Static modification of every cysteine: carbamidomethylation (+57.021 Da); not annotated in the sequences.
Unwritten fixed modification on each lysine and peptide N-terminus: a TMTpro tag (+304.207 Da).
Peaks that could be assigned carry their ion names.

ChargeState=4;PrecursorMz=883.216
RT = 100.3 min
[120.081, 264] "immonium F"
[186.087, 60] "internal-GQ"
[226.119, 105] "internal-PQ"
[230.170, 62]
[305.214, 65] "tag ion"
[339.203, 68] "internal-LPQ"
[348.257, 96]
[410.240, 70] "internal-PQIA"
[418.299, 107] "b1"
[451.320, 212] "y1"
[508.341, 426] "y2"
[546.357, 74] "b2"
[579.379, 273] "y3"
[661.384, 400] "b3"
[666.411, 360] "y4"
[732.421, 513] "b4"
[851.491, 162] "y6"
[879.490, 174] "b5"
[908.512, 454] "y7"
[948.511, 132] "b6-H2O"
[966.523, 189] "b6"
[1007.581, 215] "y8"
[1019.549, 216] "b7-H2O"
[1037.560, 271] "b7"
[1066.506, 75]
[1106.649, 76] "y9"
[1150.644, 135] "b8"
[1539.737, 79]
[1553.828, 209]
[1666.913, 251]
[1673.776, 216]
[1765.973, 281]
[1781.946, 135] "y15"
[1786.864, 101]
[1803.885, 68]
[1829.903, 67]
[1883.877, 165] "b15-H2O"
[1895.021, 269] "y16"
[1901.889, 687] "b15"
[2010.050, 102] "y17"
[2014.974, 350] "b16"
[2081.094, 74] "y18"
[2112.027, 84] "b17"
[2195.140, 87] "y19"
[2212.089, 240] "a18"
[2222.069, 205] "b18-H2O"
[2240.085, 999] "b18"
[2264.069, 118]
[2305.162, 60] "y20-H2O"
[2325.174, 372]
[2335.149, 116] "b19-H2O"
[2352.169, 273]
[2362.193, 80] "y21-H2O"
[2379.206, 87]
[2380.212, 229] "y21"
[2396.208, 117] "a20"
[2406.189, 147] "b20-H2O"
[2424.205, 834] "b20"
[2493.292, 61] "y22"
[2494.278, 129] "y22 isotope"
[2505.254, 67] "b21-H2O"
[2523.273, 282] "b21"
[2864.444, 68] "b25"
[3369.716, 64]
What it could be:
1. LQDAFSAIGQNADLDLPQIAVVGGQSAGK plus a calcium ion in place of two protons (+37.947 Da), site not determined (prob. 90%)
Organism: Rattus norvegicus

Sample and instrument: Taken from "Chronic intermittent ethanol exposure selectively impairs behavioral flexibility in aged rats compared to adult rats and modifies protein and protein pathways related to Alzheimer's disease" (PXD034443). Sample species: Rattus norvegicus. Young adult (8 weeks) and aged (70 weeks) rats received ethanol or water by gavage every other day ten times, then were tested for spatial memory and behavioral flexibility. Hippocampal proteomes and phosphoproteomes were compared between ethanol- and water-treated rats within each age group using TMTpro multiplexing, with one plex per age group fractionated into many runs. Sample details: material: hippocampus; time: aged (70 weeks old at start); tmt mix: ethanol gavage and water gavage rats; fraction: 8. For digestion, trypsin was used. The instrument was Q Exactive HF.